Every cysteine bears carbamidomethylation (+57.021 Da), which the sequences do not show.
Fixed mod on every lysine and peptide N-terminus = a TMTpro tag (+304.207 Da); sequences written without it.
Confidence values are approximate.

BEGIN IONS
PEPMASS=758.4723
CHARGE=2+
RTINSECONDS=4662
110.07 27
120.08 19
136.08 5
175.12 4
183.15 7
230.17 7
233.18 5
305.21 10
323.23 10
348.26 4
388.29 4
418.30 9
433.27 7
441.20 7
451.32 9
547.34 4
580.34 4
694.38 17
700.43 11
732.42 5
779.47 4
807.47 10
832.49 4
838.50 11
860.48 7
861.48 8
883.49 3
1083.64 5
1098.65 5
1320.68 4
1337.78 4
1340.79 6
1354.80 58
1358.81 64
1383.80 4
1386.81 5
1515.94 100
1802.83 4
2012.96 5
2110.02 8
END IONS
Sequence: IIGIDINK, carrying a sodium ion in place of a proton (+21.982 Da) at an undetermined site
Match confidence: 35%
Observed mass: 1514.930 Da
Fragment matches:
tag ion 305.21
b1 418.30
y1 451.32
b5 838.50
y7 1098.65
p 1515.94

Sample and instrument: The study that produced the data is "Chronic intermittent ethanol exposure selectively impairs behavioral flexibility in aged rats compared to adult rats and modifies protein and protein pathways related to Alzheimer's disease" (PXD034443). Sample species: Rattus norvegicus. Conditions of this sample: material: hippocampus; time: aged (70 weeks old at start); tmt mix: ethanol gavage and water gavage rats; fraction: 16. Proteins were cut into peptides with trypsin. The instrument used was Q Exactive HF.